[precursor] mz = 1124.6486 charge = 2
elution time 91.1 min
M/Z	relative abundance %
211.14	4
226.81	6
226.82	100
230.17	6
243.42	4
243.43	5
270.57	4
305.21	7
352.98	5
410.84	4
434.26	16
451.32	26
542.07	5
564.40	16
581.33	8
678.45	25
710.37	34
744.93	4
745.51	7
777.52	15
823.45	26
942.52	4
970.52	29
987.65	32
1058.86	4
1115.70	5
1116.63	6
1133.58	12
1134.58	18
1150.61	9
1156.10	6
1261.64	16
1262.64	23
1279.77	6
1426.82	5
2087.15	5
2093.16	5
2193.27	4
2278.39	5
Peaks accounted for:
451.32: y1 +K[TMTpro]
564.40: y2 +L
678.45: y3 +N
777.52: y4 +V
987.65: y6 +PI
1115.70: y7 +Q
434.26: b1 +[TMTpro]-E
581.33: b2 +F
710.37: b3 +E
823.45: b4 +L
970.52: b5 +F
1133.58: b6 +Y
1261.64: b7 +Q
942.52: a5
211.14: PI internal
305.21: tag ion
1262.64: b7 isotope
Candidates: {"[TMTpro]-EFELFYQPIVNLK[TMTpro]": "confident, 99%"}
Mods: a TMTpro tag on the N-terminus and a TMTpro tag on K13
Chemical formula: C96[13C]14H168N18[15N]4O27
Mass error: +1.2 ppm
Matched intensity: 57%
Cleavages seen: 11 of 12
Observed mass: 2247.283 Da
Stretches of unproven order: P8-I9

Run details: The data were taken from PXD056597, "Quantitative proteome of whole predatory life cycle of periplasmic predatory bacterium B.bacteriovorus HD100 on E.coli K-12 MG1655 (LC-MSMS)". The analysed material came from Bdellovibrio bacteriovorus HD100. Sample conditions: strain: HD100 and K-12 MG1655; material: cell pellet; genotype: wild type; medium: Ca/HEPES buffer. Digestion enzyme: trypsin. Instrument of acquisition: Orbitrap Fusion Lumos.